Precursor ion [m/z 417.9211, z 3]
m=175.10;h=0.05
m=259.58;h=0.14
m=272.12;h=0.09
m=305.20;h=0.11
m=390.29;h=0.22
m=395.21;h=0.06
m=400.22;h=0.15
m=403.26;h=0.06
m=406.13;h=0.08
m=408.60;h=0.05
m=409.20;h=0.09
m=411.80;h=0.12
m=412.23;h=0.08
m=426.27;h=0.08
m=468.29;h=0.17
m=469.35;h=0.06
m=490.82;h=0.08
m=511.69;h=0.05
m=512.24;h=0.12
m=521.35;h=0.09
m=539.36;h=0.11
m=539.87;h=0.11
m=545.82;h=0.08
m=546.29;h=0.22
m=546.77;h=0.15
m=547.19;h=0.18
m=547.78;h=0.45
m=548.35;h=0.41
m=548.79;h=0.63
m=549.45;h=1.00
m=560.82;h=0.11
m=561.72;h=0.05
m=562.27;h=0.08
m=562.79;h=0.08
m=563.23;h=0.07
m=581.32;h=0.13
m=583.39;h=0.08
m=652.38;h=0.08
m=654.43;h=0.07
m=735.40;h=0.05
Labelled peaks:
- y1, 175.10
- y2, 272.12
- b1, 468.29
- b1 M+1, 469.35
- b6 2+, 490.82
- y4-NH3, 512.24
- b7 2+, 539.36
- b2, 581.32
- b3, 652.38
Interpretation: [TMTpro]-YIAATRPR (0.99)
Theoretical neutral mass: 1250.7420 Da
Error: -0.4 ppm
Share of listed intensity explained: 15%
Protein's organism: Streptomyces formicae
Order not fixed by the main ion series: A4-R6

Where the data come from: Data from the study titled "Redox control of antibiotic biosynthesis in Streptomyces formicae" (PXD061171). Sample species: Streptomyces formicae. The study examines how the formicamycin biosynthetic gene cluster in Streptomyces formicae is regulated by its pathway-specific regulators, including the redox-sensitive MarR-family repressor ForJ. Whole-cell proteomics compared wild type with a forJ deletion mutant grown on solid medium, using TMT16plex multiplexing with high-pH reversed-phase fractionation. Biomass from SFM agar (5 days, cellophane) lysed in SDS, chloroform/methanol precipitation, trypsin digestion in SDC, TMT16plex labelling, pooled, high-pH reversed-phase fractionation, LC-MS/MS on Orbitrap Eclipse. Sample conditions: material: whole-cell biomass; medium: SFM agar; time: 5 days growth. For digestion, trypsin was used. Instrument and fragmentation method: Orbitrap Eclipse, CID. Low-resolution MS/MS; allow 0.5 m/z on fragment masses.